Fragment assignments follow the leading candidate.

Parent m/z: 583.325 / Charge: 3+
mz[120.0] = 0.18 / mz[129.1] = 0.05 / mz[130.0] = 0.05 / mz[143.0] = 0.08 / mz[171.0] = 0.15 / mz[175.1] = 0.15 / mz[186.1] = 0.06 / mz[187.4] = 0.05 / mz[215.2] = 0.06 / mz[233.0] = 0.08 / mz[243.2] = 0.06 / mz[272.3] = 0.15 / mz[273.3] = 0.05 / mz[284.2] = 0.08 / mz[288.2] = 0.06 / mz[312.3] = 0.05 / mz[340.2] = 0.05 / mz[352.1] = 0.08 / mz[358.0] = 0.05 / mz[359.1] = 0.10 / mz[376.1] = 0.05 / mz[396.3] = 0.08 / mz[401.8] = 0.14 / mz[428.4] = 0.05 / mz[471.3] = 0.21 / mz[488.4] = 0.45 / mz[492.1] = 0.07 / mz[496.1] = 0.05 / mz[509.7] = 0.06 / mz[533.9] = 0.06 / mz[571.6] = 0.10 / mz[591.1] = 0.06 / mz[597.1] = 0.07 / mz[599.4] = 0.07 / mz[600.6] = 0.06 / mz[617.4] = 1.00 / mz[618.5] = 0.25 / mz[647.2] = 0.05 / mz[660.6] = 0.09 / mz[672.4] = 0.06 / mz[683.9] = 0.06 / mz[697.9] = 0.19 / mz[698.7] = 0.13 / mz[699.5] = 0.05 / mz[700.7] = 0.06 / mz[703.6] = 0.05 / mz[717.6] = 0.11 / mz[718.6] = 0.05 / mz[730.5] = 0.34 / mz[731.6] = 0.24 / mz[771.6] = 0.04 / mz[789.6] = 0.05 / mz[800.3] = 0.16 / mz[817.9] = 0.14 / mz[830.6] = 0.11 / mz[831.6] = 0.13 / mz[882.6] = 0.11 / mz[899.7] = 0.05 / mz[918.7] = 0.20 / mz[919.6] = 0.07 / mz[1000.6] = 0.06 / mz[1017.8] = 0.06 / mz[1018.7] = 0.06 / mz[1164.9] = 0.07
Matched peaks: y1 +R = 175.1, y2 +I = 288.2, y3 +A = 359.1, y4 +E = 488.4, y5 +E = 617.4, y6 +I = 730.5, y7 +T = 831.6, y8 +S = 918.7, y9 +V = 1017.8, y14 2+ = 789.6, y15 2+ +G = 817.9, b2 +IG = 171.0, b5 +DGK = 471.3, b8 +IFV = 830.6, b10 +ST = 1018.7, y5-H2O = 599.4, b9-H2O = 899.7, F immonium = 120.0, y5 13C = 618.5, y8 13C = 919.6
Match: IGDGKIFVSTIEEAIR (prob. 0.99)
Modifications: none
Chemical formula: C78H130N20O25
Theoretical neutral mass: 1746.9516 Da
Explained intensity: 53%
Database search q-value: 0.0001
From protein: Nitrogen regulatory protein P-II (Mchl_2651, B7KNQ2)
Location: 86-101
Protein's organism: Methylorubrum extorquens
Stretches of unproven order: D3-K5, I6-F7

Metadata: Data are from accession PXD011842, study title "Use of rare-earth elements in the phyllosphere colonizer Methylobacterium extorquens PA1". Sample from Methylorubrum extorquens PA1. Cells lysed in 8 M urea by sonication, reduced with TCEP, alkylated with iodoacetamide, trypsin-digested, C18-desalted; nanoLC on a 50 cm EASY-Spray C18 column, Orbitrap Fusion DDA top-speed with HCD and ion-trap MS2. enzyme=trypsin. How were the spectra acquired? On Orbitrap Fusion, using HCD. The fragment scans are low resolution (about ±0.5 m/z).